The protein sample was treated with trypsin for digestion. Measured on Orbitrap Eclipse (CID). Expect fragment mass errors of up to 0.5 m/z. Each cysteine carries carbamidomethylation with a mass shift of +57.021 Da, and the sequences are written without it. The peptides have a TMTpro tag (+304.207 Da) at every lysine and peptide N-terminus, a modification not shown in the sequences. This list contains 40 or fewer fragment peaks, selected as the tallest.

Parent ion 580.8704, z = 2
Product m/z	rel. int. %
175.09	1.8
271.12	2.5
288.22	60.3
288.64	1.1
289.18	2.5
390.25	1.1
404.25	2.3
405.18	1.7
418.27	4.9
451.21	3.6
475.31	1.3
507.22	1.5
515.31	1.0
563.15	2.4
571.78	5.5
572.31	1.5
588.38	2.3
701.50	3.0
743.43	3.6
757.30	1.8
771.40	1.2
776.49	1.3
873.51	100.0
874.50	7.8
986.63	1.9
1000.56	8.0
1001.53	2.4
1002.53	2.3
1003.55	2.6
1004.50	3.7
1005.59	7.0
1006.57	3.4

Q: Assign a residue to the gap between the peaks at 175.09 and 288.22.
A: Gap: 113.13 | Match: leucine or isoleucine (L/I) | Residue mass: 113.08

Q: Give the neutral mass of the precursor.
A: Using (m/z − 1.00728) × 2, the mass is 1159.726 Da.

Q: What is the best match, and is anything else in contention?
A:
- LGLLGDLR (99%)

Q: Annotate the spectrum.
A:
175.09 → y1
271.12 → y2-NH3
288.22 → y2
390.25 → a1
418.27 → b1
475.31 → b2
571.78 → precursor-H2O^2
588.38 → b3
701.50 → b4
743.43 → y7
873.51 → b6
874.50 → b6 iso1
986.63 → b7

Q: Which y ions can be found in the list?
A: y1, y2 and y7.

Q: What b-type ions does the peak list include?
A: b1, b2, b3, b4, b6 and b7.